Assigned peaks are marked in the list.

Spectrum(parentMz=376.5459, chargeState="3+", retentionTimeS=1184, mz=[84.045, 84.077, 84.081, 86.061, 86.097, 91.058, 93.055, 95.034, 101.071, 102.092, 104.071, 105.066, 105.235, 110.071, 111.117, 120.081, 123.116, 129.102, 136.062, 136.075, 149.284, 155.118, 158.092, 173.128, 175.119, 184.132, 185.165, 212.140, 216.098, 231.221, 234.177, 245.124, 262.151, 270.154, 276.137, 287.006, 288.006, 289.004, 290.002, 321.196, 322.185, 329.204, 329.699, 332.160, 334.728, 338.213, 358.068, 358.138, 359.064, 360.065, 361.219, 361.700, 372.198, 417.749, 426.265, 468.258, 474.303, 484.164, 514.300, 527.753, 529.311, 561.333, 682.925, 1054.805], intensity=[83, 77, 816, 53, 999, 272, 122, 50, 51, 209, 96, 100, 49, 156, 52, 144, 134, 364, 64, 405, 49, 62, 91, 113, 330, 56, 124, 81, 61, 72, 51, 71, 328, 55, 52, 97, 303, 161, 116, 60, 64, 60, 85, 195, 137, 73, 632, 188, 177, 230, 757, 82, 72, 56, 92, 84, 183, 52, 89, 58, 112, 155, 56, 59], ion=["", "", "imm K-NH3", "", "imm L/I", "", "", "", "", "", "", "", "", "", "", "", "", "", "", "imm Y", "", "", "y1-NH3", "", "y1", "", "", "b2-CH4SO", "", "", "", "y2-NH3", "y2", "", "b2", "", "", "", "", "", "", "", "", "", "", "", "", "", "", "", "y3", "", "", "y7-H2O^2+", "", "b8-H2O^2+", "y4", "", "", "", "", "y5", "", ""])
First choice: KM[+15.9949]KYSIVSR
Conf.: 99%
Mods: oxidation on M2; Precursor mass error: -0.9 ppm; Explained intensity: 42%; Bond coverage: 6 of 8; Precursor neutral mass: 1126.616 Da; Order not fixed by the main ion series: K1-M2, K3-Y4

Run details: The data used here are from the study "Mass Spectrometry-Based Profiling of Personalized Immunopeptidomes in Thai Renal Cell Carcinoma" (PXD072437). The sample was sourced from Homo sapiens. Sample conditions: material: kidney tumour tissue; clinical group: renal cell carcinoma; extract: HLA class I immunopeptides (W6/32 immunoprecipitation); fraction: 1. Note that the peptides were measured with no protease digestion. Mass spectrometer: Q Exactive HF.